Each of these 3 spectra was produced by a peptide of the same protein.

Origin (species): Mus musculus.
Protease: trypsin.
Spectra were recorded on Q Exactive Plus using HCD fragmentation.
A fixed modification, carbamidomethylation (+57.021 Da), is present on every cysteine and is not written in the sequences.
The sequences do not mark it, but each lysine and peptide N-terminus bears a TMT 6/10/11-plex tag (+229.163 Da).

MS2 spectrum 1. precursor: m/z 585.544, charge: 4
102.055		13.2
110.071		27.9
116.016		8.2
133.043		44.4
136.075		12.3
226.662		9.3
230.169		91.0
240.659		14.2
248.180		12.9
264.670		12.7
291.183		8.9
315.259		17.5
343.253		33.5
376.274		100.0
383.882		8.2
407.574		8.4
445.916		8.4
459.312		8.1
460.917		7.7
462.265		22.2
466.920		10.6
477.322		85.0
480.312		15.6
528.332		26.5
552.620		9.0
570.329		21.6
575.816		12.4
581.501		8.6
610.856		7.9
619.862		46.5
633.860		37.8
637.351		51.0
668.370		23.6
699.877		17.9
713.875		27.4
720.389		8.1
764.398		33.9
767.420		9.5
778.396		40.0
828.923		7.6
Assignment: LHTADRPFVCEM(ox)CTK
Posterior probability: 0.99
Alternative assignments: n/a
Fragment matches: 102.055 (immonium E), 110.071 (immonium H), 133.043 (immonium C(cam)), 230.169 (intact tag), 240.659 (b2++), 291.183 (b3++), 315.259 (a1), 343.253 (b1), 376.274 (y1), 459.312 (y2-H2O), 462.265 (b6++), 477.322 (y2), 480.312 (b2), 575.816 (b8-NH3++), 633.860 (b9++), 637.351 (y3), 713.875 (b10++), 720.389 (y4-CH4SO), 767.420 (b5), 778.396 (b11++)

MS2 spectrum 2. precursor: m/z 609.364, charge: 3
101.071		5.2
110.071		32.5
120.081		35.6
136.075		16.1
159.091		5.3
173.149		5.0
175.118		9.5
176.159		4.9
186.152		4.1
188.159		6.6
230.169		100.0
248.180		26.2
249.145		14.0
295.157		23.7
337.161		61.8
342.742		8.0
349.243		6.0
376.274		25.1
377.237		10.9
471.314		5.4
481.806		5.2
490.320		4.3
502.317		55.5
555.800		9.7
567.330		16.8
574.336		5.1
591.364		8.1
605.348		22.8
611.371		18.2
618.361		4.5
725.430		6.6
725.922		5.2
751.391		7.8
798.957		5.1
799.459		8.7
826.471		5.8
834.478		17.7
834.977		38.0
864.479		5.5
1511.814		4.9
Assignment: FLDKLCSQK
Posterior probability: 0.99
Alternative assignments: n/a
Fragment matches: 101.071 (immonium Q), 120.081 (immonium F), 230.169 (intact tag), 349.243 (a1), 376.274 (y1), 377.237 (b1), 481.806 (b4++), 490.320 (b2), 574.336 (y3-NH3), 591.364 (y3), 605.348 (b3), 611.371 (y6++), 618.361 (b6++), 725.430 (y8++), 751.391 (y4), 864.479 (y5)

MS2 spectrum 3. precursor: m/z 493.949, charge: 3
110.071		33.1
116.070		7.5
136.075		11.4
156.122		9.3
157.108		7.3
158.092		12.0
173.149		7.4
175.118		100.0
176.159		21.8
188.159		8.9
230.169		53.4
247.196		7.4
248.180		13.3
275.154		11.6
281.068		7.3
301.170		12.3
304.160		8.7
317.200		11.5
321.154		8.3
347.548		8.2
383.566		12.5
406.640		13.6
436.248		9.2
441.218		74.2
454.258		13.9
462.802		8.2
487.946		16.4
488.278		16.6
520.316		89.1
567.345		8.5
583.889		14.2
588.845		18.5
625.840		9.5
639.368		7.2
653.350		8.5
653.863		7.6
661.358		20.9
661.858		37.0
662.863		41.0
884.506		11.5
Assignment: SHLKDHER
Posterior probability: 0.99
Alternative assignments: n/a
Fragment matches: 110.071 (immonium H), 157.108 (y1-H2O), 158.092 (y1-NH3), 175.118 (y1), 230.169 (intact tag), 304.160 (y2), 317.200 (b1), 436.248 (b2-H2O), 441.218 (y3), 454.258 (b2), 462.802 (b4++), 487.946 (precursor-H2O+++), 488.278 (precursor-NH3+++), 520.316 (b5++), 567.345 (b3), 588.845 (b6++)

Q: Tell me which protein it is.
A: Zinc finger and BTB domain-containing protein 14 (Zbtb14, Q08376).

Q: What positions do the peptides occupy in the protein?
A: FLDKLCSQK (119-127), LHTADRPFVCEMCTK (298-312), SHLKDHER (374-381).

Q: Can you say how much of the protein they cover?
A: Covered residues: 32/449 (7%).